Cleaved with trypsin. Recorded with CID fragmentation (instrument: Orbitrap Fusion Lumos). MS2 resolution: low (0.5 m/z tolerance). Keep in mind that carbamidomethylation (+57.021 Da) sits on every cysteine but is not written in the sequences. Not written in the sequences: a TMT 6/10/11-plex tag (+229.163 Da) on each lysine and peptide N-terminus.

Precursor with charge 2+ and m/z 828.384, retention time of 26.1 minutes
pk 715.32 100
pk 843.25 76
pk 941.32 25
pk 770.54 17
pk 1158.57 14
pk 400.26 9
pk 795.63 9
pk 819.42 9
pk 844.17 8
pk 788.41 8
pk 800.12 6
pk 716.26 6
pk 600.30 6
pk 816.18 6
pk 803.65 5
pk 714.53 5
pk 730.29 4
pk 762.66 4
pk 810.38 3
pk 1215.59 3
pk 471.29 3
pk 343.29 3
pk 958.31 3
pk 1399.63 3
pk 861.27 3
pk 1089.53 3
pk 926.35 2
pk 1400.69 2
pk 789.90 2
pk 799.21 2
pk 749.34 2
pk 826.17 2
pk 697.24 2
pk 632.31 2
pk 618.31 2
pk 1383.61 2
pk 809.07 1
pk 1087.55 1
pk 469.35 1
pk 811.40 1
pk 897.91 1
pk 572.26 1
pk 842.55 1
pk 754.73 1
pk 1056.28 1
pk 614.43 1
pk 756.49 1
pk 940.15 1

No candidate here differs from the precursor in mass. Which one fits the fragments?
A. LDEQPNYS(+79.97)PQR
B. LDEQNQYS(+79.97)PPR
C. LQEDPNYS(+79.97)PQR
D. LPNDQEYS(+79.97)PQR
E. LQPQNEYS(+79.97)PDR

C fits best. Number of matched b and y ions: 9 for A, 4 for B, 11 for C, 5 for D and 3 for E.

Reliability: 0.99
Labelled peaks: 343.29: b1, 400.26: y3, 471.29: b2, 600.30: b3, 632.31: y5-H3PO4, 715.32: b4, 716.26: b4+i, 730.29: y5, 819.42: parent-H2O(2+), 843.25: y7-H3PO4, 844.17: y7-H3PO4+i, 926.35: b6, 941.32: y7, 958.31: y8-H3PO4, 1089.53: b7, 1158.57: b8-H3PO4, 1215.59: y10-H3PO4, 1383.61: b10-H3PO4